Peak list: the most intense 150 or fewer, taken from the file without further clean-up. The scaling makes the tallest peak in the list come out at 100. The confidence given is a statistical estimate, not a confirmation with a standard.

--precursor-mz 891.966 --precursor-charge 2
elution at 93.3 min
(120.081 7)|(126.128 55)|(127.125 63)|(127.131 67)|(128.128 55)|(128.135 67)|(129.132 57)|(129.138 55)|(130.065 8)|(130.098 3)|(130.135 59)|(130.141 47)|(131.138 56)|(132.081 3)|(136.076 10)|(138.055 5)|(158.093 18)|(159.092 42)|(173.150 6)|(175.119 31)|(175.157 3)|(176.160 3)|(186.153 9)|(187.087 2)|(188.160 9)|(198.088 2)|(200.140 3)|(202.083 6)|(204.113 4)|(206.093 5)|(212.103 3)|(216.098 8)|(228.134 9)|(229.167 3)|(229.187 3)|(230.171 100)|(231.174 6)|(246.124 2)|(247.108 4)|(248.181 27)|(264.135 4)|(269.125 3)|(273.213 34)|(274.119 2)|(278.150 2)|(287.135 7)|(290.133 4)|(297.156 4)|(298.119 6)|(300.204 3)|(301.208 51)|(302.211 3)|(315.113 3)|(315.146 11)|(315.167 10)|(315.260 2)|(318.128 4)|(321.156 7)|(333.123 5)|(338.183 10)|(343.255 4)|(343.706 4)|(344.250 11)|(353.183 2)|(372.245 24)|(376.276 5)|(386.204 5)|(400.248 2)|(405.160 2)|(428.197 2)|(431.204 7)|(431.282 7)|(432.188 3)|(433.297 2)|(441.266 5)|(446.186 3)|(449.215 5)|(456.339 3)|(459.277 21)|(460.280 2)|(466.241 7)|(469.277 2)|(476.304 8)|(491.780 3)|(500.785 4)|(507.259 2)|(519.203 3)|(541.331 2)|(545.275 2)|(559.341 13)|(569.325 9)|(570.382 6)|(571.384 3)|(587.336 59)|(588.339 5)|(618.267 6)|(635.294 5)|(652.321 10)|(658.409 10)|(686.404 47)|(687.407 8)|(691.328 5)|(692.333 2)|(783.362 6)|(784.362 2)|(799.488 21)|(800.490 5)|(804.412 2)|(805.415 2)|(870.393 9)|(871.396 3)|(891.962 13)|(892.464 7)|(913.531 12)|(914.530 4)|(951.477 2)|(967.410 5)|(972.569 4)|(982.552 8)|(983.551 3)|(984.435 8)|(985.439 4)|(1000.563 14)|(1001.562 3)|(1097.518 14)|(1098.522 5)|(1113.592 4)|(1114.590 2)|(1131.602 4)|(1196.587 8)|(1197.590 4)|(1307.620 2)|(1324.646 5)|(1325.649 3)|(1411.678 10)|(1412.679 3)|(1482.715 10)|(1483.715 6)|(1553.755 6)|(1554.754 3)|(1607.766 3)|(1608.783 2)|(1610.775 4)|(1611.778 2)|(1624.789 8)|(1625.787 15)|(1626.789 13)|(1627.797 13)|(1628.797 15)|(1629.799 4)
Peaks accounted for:
| m/z | ion |
|---|---|
| 175.119 | y1 +R |
| 338.183 | y2 +Y |
| 466.241 | y3 +Q |
| 652.321 | y4 +W |
| 783.362 | y5 +M |
| 870.393 | y6 +S |
| 984.435 | y7 +N |
| 1097.518 | y8 +L |
| 1196.587 | y9 +V |
| 1324.646 | y10 +Q |
| 1411.678 | y11 +S |
| 1482.715 | y12 +A |
| 301.208 | b1 +(+229.16)-A |
| 372.245 | b2 +A |
| 459.277 | b3 +S |
| 587.336 | b4 +Q |
| 686.404 | b5 +V |
| 799.488 | b6 +L |
| 913.531 | b7 +N |
| 1000.563 | b8 +S |
| 1131.602 | b9 +M |
| 158.093 | y1-NH3 |
| 321.156 | y2-NH3 |
| 449.215 | y3-NH3 |
| 635.294 | y4-NH3 |
| 967.410 | y7-NH3 |
| 1307.620 | y10-NH3 |
| 441.266 | b3-H2O |
| 569.325 | b4-H2O |
| 982.552 | b8-H2O |
| 1113.592 | b9-H2O |
| 273.213 | a1 |
| 344.250 | a2 |
| 431.282 | a3 |
| 559.341 | a4 |
| 658.409 | a5 |
| 972.569 | a8 |
| 891.962 | p++ |
| 198.088 | int. SQ-H2O |
| 200.140 | int. QV-CO |
| 202.083 | int. NS |
| 216.098 | int. SQ |
| 228.134 | int. QV |
| 269.125 | int. ASQ-H2O |
| 287.135 | int. ASQ |
| 290.133 | int. MW-CO |
| 297.156 | int. SQV-H2O |
| 315.113 | int. NSM-H2O |
| 315.146 | int. WQ |
| 315.167 | int. SQV |
| 318.128 | int. MW |
| 333.123 | int. NSM |
| 386.204 | int. ASQV |
| 405.160 | int. SMW |
| 446.186 | int. MWQ |
| 519.203 | int. NSMW |
| 136.076 | imm. Y |
| 159.092 | imm. W |
| 230.171 | cleaved tag |
| 126.128 | reporter ion |
| 127.125 | reporter ion |
| 127.131 | reporter ion |
| 128.128 | reporter ion |
| 128.135 | reporter ion |
| 129.132 | reporter ion |
| 129.138 | reporter ion |
| 130.135 | reporter ion |
| 130.141 | reporter ion |
| 131.138 | reporter ion |
| 231.174 | cleaved tag iso1 |
| 302.211 | b1 iso1 |
| 460.280 | b3 iso1 |
| 588.339 | b4 iso1 |
| 687.407 | b5 iso1 |
| 784.362 | y5 iso1 |
| 800.490 | b6 iso1 |
| 871.396 | y6 iso1 |
| 892.464 | p++ iso1 |
| 914.530 | b7 iso1 |
| 983.551 | b8-H2O iso1 |
| 985.439 | y7 iso1 |
| 1001.562 | b8 iso1 |
| 1098.522 | y8 iso1 |
| 1114.590 | b9-H2O iso1 |
| 1197.590 | y9 iso1 |
| 1325.649 | y10 iso1 |
| 1412.679 | y11 iso1 |
| 1483.715 | y12 iso1 |
Best hit: (+229.16)-AASQVLNSMWQYR (99%)
Monoisotopic mass: 1781.9086 Da | Intensity explained: 83% | Backbone bonds with an ion: 12 of 12 | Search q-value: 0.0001 | Protein: Catenin delta-2 (Ctnnd2, O35927) | Position in protein: 1030-1042 | Taxon: Mus musculus | Neutral mass: 1781.917 Da

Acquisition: The sample originates from Mus musculus. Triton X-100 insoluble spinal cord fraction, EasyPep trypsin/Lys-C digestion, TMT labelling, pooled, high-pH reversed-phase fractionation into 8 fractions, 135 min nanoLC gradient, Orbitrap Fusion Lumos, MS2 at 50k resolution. The sample: material: spinal cord, Triton X-100 insoluble fraction; extract: 0.5% Triton X-100 insoluble fraction. The protease used was trypsin. MS used: Orbitrap Fusion Lumos.